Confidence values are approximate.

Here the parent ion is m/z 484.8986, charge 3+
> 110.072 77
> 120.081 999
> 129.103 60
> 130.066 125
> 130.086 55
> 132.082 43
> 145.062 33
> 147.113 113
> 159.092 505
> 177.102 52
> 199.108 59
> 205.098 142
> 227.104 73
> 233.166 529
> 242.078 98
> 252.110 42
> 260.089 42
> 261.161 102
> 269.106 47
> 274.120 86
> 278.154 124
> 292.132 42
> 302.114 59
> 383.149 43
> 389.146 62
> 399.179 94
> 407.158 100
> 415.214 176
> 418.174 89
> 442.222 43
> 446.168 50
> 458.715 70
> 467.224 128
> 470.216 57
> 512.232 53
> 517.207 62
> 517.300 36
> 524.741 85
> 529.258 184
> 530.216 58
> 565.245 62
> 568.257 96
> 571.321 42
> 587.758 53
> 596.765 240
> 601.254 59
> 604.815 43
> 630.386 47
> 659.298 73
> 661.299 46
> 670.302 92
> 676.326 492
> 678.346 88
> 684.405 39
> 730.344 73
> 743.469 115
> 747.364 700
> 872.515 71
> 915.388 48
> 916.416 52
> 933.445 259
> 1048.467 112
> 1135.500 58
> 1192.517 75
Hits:
* LFGSDWAFNHMK (firm)
Modifications: none
Formula: C68H93N17O17S
Calculated monoisotopic mass: 1451.6656 Da
Error: +5.8 ppm
Explained intensity: 85%
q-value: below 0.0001
Protein: CBS domain (MMP1252, Q6LXU5)
Location: 200-211
Neutral mass: 1451.674 Da
Residues whose order the peaks leave open: none
Ion assignments:
imm H	110.072
imm F	120.081
y1-H2O	129.103
y1-NH3	130.086
int. GS	145.062
y1	147.113
imm W	159.092
int. FG-CO	177.102
int. FG	205.098
a2	233.166
int. GSD-H2O	242.078
int. NH	252.110
int. GSD	260.089
b2	261.161
int. HM	269.106
int. DW-CO	274.120
y2	278.154
int. FGS	292.132
int. DW	302.114
int. NHM	383.149
int. SDW	389.146
int. FNH	399.179
int. FGSD	407.158
y3	415.214
int. GSDW	446.168
y7-NH3++	458.715
y7++	467.224
int. AFNH	470.216
y4-NH3	512.232
y8++	524.741
y4	529.258
y9++	568.257
y10-H2O++	587.758
y10++	596.765
y5-NH3	659.298
y11-H2O++	661.299
y11++	670.302
y5	676.326
y6-NH3	730.344
y6	747.364
y7-NH3	916.416
y7	933.445
y8	1048.467
y9	1135.500
y10	1192.517

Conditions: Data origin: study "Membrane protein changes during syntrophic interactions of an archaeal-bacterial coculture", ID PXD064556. The study's record names Nitratidesulfovibrio vulgaris str. Hildenborough and Methanococcus maripaludis S2. Recorded for this sample: material: whole cells; medium: CCMA medium, anaerobic, 37 °C; time: stationary phase. The peptides result from digestion with trypsin. Measured on Orbitrap Exploris 480 (HCD).